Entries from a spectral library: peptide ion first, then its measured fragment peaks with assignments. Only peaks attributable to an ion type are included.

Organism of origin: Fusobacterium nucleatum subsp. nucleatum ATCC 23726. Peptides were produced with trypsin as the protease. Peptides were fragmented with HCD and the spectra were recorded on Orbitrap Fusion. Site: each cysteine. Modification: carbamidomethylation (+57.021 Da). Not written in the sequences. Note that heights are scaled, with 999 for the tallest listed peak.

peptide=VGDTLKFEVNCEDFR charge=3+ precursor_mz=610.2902
157.10 156 b2
175.12 198 y1
187.14 112 internal TL-CO
215.14 84 internal TL
256.09 103 internal GDT-H2O
274.10 306 internal GDT
277.12 65 internal FE
322.19 999 y2
373.17 59 b4
387.19 104 internal GDTL
437.21 150 y3
458.26 58 internal DTLK
504.28 198 internal KFEV
548.25 59 y4-H2O
566.25 143 y4
672.31 154 y10 2+
726.30 377 y5
743.40 80 b7-H2O
823.32 134 y6-NH3
840.33 433 y6
890.46 186 b8
939.40 237 y7
1051.43 73 y8-NH3
1068.43 229 y8
1198.50 111 y9-NH3
1215.51 508 y9
1343.62 150 y10
Reliability: near certain, 99%

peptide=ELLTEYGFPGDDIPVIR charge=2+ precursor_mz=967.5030
175.12 106 y1
197.13 102 internal PV
213.09 45 internal TE-H2O
215.14 223 a2
225.12 34 b2-H2O
231.10 83 internal TE
243.13 235 b2
271.18 24 y2-NH3
275.10 16 internal EY-H2O
288.20 29 y2
293.11 30 internal EY
310.21 50 internal IPV
326.17 68 internal DIP
338.21 46 b3-H2O
344.18 34 internal LTE
350.14 29 internal EYG
356.22 55 b3
376.15 16 internal TEY-H2O
385.14 44 internal PGDD
394.16 37 internal TEY
439.26 103 b4-H2O
457.27 42 b4
467.30 71 y4-NH3
484.33 245 y4
491.27 61 y9 2+
498.22 47 internal PGDDI
568.30 57 b5-H2O
586.31 21 b5
597.41 568 y5
712.44 390 y6
731.37 19 b6-H2O
788.38 28 b7-H2O
806.40 24 b7
809.46 30 y7-H2O
810.45 37 y7-NH3
827.47 221 y7
884.48 78 y8
963.53 30 y9-H2O
964.52 39 y9-NH3
981.54 999 y9
1128.61 127 y10
1168.60 18 y11-NH3
1185.63 421 y11
1348.70 271 y12
1459.73 21 y13-H2O
1477.75 79 y13
1578.78 84 y14
Reliability: near certain, 99%

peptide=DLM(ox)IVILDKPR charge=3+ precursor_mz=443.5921
157.11 14 y1-H2O
175.12 105 y1
185.17 223 internal IV-CO
192.12 14 y3-NH3 2+
199.18 41 internal IL-CO
201.12 999 a2
211.11 19 b2-H2O
213.16 145 internal IV
227.18 18 internal IL
229.12 97 b2
233.13 359 internal LM(ox)-CO
244.13 32 internal DK
255.15 65 y2-NH3
258.15 12 y4 2+
261.13 173 internal LM(ox)
272.17 254 y2
312.16 36 b3-CH4SO
314.69 57 y5 2+
326.24 20 internal IVI
358.14 14 b3-H2O
360.20 150 internal M(ox)IV
371.24 81 y6 2+
374.21 12 internal LM(ox)I
376.16 91 b3
383.24 31 y3-NH3
400.27 569 y3
420.77 63 y7 2+
473.28 18 internal LM(ox)IV
477.31 19 y8 2+
498.27 36 y4-NH3
515.30 343 y4
588.30 11 b5
611.36 28 y5-NH3
628.38 461 y5
637.39 35 b6-CH4SO
724.44 32 y6-NH3
741.47 533 y6
840.53 381 y7
953.62 42 y8
Reliability: near certain, 99%